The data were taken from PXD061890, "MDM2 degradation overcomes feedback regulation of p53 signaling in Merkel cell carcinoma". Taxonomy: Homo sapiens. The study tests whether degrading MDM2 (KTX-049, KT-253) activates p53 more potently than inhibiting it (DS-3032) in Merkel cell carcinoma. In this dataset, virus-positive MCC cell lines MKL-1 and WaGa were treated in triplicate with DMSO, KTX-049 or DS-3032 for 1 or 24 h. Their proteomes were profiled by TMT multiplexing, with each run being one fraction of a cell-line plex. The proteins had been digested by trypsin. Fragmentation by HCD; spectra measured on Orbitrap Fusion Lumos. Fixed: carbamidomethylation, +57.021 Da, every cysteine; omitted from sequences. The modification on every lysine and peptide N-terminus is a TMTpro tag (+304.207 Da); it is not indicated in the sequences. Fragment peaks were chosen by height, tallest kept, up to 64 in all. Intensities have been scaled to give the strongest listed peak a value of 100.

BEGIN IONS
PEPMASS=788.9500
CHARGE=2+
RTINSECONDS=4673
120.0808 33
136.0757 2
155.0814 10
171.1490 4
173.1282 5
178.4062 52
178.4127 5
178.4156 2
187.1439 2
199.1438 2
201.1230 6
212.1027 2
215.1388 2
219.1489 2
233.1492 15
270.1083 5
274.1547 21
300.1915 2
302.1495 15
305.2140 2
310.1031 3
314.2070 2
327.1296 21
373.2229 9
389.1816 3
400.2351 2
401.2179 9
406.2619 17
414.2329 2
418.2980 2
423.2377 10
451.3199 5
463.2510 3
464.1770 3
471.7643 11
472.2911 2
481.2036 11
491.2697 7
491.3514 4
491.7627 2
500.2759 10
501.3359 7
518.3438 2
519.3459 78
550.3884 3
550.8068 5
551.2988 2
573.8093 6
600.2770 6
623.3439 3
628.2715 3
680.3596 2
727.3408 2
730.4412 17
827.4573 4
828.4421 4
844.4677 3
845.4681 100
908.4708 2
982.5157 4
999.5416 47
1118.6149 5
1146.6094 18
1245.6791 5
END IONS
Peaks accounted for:
- 233.1492: y2 +TL
- 406.2619: b1 +T
- 519.3459: b2 +I
- 730.4412: b4 +PN
- 845.4681: b5 +D
- 999.5416: b7 +PG
- 1146.6094: b8 +F
- 1245.6791: b9 +V
- 215.1388: y2-H2O
- 314.2070: y3-H2O
- 501.3359: b2-H2O
- 827.4573: b5-H2O
- 828.4421: b5-NH3
- 982.5157: b7-NH3
- 491.3514: a2
- 1118.6149: a8
- 155.0814: int PG
- 171.1490: int VV-CO
- 173.1282: int VT-CO
- 199.1438: int VV
- 201.1230: int VT
- 212.1027: int PN
- 270.1083: int DPG
- 300.1915: int VVT
- 302.1495: int PGF
- 327.1296: int PND
- 401.2179: int PGFV
- 481.2036: int PNDPG
- 628.2715: int PNDPGF
- 120.0808: immonium F
- 305.2140: cleaved tag
Likeliest peptide: TIPNDPGFVVTL
Probability: 0.99
Molecular formula: C67[13C]7H118N14[15N]2O21 | Theoretical neutral mass: 1575.8833 Da | Precursor mass error: +1.4 ppm | Share of listed intensity explained: 70% | From protein: Ubiquitin carboxyl-terminal hydrolase 7 (USP7, Q93009) | Residues: 802-813 | Specificity: one end was not made by the enzyme